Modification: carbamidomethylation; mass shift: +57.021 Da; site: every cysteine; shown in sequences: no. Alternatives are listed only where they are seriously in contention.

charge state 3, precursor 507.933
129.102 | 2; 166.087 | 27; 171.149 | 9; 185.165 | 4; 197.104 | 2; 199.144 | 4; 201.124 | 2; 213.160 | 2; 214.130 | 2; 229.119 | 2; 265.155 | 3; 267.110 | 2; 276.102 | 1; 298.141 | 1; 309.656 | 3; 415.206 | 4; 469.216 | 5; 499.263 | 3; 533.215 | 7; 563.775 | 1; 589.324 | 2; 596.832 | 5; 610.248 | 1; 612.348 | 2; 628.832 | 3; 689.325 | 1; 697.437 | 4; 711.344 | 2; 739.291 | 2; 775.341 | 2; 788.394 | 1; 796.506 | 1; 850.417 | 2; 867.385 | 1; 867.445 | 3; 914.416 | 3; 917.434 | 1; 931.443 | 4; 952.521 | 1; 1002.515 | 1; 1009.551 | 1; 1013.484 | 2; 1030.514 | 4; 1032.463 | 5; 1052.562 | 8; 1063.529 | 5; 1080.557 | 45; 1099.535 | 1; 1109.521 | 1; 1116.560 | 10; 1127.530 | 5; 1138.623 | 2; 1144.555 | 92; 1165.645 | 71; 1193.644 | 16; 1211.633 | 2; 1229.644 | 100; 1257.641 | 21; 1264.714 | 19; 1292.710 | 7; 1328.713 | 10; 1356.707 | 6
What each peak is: 166.09 is y1 +F | 265.16 is y2 +V | 214.13 is b2 +GR | 533.22 is b5 +GM[Oxidation]D | 267.11 is b5(2+) | 775.34 is b7 +IE | 931.44 is b8 +R | 1030.51 is b9 +V | 1144.56 is b10 +N | 1257.64 is b11 +I | 1356.71 is b12 +V | 197.10 is b2-NH3 | 469.22 is b5-CH4SO | 711.34 is b7-CH4SO | 867.45 is b8-CH4SO | 914.42 is b8-NH3 | 1013.48 is b9-NH3 | 1080.56 is b10-CH4SO | 1127.53 is b10-NH3 | 563.78 is b10-H2O(2+) | 1193.64 is b11-CH4SO | 1292.71 is b12-CH4SO | 1002.52 is a9 | 1116.56 is a10 | 1229.64 is a11 | 1328.71 is a12 | 499.26 is internal-ERVN
Match: GRGM[Oxidation]DIERVNIVF
Probability correct: 99%
Modified residues: oxidation on M4 | Molecular formula: C65H108N20O20S | Share of listed intensity explained: 69% | Backbone bonds with an ion: 8 of 12 | From protein: Spliceosome RNA helicase DDX39B homolog (hel-1, Q18212) | Organism: Caenorhabditis elegans | Observed mass: 1520.777 Da | Order taken from the database: G1-R2, G3-D5, I6-E7

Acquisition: Organism: Caenorhabditis elegans. Conditions of this sample: strain: syp-4::ha(ie29); gfp::cosa-1(meIs8); genotype: HA-tagged SYP-4, GFP-tagged COSA-1; material: meiotic nuclei from germline; time: young adult (48 hours after L1); medium: peptone-enriched nematode growth medium with E. coli OP50; treatment: bait: anti-HA antibody (SYP-4::HA); extract: anti-HA immunoprecipitation, in-gel digestion. Digest: chymotrypsin.